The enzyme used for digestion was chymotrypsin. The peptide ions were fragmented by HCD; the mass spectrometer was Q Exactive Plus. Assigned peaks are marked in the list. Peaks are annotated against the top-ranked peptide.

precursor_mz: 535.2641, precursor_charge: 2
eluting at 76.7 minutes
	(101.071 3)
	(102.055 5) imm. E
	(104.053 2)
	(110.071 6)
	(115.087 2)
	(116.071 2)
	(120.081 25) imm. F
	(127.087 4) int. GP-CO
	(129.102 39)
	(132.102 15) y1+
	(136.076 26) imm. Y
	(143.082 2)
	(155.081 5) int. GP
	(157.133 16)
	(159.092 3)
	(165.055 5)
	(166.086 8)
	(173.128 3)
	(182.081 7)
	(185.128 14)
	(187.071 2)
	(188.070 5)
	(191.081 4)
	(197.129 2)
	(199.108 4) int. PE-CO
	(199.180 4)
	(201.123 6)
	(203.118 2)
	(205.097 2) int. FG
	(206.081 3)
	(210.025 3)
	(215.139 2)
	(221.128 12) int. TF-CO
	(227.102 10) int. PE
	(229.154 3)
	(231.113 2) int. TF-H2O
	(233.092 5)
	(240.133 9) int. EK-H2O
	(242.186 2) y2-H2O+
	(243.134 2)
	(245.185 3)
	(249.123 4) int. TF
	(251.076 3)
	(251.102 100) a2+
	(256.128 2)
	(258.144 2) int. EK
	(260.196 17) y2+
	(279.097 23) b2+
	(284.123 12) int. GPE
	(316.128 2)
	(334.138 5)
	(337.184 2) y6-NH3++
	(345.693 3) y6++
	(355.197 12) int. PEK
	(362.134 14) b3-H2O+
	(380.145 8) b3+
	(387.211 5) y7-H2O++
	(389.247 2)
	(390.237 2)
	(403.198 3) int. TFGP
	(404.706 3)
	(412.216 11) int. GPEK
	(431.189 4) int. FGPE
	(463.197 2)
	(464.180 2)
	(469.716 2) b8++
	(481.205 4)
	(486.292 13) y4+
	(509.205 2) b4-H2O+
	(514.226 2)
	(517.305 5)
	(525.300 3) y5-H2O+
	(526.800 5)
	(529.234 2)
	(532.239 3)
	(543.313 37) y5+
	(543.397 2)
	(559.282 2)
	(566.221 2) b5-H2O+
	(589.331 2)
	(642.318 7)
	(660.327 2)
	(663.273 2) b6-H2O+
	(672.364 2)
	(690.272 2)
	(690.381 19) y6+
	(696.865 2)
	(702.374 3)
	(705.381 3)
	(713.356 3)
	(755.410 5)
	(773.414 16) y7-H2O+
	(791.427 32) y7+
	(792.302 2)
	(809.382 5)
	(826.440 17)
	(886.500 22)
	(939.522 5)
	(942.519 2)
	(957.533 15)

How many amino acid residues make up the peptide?
Length: 9 residues.

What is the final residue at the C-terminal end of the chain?
It is leucine or isoleucine (L/I).

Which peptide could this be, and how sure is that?
1. DYTFGPEKL: 99%

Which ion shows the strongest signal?
The peak at m/z 251.102 is a2+: the first 2 residues (DY), charge 1+, minus CO.

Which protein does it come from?
Actin-related protein 2 (ACTR2, P61160), residues 90 to 98.